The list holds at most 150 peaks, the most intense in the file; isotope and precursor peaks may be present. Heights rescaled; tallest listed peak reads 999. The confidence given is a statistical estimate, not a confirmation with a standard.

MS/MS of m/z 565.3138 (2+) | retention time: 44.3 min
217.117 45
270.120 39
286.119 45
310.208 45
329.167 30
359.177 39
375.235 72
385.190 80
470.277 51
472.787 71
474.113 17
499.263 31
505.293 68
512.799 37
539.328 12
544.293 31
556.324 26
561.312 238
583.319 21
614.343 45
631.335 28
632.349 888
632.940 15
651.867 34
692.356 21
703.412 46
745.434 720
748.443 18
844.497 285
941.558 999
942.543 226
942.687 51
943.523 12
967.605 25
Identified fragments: 375.235 y3; 561.312 y4; 632.349 y5; 745.434 y6; 844.497 y7; 941.558 y8; 286.119 b3; 385.190 b4; 544.293 y4-NH3; 614.343 y5-H2O; 470.277 internal VIAW
Putative peptide: GMPVIAWTVR, probability 99%
Theoretical neutral mass: 1128.6114 Da
Share of listed intensity explained: 78%
Cleavages seen: 6 of 9
Protein match: Glycerophosphoryl diester phosphodiesterase (CCNA_02240, A0A0H3C9X0)
Protein positions: 226-235
Organism: Caulobacter vibrioides
Observed mass: 1128.613 Da
Residues the ladder does not order: G1-M2, T8-R10

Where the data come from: The sample was taken from Caulobacter vibrioides NA1000. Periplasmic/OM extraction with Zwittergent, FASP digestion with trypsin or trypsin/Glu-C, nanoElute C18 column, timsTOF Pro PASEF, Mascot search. Experimental condition: strain: NA1000; medium: PYE. The enzyme used for digestion was trypsin. Spectra from timsTOF Pro.